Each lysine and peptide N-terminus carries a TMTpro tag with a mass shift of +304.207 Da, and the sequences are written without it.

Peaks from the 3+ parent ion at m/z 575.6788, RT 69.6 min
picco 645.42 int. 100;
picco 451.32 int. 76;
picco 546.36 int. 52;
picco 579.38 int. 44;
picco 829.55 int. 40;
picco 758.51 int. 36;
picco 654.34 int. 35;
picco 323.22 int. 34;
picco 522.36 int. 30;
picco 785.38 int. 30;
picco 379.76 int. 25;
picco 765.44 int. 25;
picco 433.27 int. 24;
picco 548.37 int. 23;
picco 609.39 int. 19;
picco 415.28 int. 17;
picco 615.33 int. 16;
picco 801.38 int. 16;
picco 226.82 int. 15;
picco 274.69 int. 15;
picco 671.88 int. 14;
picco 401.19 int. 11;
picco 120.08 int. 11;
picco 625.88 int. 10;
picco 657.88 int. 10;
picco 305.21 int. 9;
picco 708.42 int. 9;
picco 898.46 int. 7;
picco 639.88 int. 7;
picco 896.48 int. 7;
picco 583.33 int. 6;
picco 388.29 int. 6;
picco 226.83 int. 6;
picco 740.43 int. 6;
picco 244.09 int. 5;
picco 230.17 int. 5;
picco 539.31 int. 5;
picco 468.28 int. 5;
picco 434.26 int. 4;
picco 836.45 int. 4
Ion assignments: [(645.42, "b3"), (451.32, "y1"), (546.36, "b2"), (579.38, "y3"), (829.55, "b5"), (758.51, "b4"), (522.36, "y2"), (765.44, "y5"), (433.27, "b1"), (305.21, "intact tag"), (708.42, "y4"), (896.48, "y6"), (244.09, "internal GEG")]
Plausible peptides: {"QIVIAMGEGAK": "99%"}
PTMs: only the fixed ones
Chemical formula: C64[13C]14H135N15[15N]4O21S
Theoretical neutral mass: 1724.0152 Da
Precursor mass error: -0.3 ppm
Intensity explained: 56%
Cleavages seen: 10 of 10
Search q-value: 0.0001
Precursor neutral mass: 1724.015 Da
Residues whose order the peaks leave open: none
Probable second peptide in the scan: YADMLAM[Oxidation]SAK [z=3] - b2 539.31, y3 609.39, b3 654.34, b4 785.38, b5 898.46

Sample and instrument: Sample organism: Bdellovibrio bacteriovorus HD100. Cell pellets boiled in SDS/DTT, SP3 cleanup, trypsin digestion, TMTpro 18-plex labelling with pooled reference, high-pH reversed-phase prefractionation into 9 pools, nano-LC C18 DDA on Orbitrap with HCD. Protease: trypsin. Run on Orbitrap Fusion Lumos.